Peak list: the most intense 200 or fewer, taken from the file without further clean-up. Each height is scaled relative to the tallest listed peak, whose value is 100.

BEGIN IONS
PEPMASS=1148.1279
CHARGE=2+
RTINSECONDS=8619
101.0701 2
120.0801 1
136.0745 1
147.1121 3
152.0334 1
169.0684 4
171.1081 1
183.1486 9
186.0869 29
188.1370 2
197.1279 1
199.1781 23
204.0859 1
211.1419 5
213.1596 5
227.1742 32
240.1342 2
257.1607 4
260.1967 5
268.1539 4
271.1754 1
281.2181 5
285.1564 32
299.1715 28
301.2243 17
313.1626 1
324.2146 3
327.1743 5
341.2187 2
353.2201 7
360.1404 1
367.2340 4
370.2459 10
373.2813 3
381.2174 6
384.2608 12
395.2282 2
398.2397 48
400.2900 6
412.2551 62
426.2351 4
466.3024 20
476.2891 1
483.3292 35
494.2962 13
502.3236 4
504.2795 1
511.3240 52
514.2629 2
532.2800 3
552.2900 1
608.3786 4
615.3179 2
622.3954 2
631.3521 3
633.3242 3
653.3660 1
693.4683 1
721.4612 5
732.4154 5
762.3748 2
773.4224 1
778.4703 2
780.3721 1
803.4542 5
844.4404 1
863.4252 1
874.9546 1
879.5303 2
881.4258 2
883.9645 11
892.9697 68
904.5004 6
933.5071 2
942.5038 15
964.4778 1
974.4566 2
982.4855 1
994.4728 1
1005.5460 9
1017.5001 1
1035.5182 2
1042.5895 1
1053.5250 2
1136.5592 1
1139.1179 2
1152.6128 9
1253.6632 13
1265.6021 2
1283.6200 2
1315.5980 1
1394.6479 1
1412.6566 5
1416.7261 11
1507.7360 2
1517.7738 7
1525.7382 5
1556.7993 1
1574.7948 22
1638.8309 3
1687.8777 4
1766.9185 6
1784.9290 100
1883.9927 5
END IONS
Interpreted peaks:
1784.9290,y16
892.9697,y16^2
412.2551,b4
511.3240,b5
398.2397,int. IGQV
483.3292,a5
227.1742,b2
285.1564,int. GQV
186.0869,int. GQ
299.1715,int. IGQ
199.1781,a2
1574.7948,y14
942.5038,y17^2
494.2962,b5-17
1253.6632,y11
384.2608,a4
883.9645,y16-18^2
1416.7261,y12
1005.5460,y9
183.1486,int. PI-28
1152.6128,y10
1517.7738,y13
1766.9185,y16-18
904.5004,y8
211.1419,int. PI
260.1967,y2
721.4612,b7
732.4154,y6
1883.9927,y17
803.4542,y7
608.3786,b6
367.2340,int. VPIG
502.3236,y4
1687.8777,y15
147.1121,y1
532.2800,int. PIGTY
373.2813,y3
633.3242,int. PIGTYT
879.5303,b9
101.0701,Q immonium
933.5071,y17-18^2
1139.1179,precursor-18^2
395.2282,b4-17
197.1279,int. VP
844.4404,y15^2
360.1404,int. TQ(deam)E
1042.5895,b10
693.4683,a7
136.0745,Y immonium
120.0801,F immonium
Best match: LIGQVPIGTYTFTTATQ(deam)EIIK - 98%
Modifications: deamidation on Q17 | Formula: C106H171N23O33 | Calculated mass: 2294.2410 Da | Mass error: +0.1 ppm | Intensity explained: 81% | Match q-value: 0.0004 | Species: Heligmosomoides polygyrus | Order not shown by the fragments: G3-Q4, T16-Q17

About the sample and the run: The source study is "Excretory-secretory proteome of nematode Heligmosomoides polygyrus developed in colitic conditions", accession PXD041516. Taxon: Heligmosomoides polygyrus bakeri. For digestion, trypsin was used. The instrument in this experiment was LTQ Orbitrap Elite.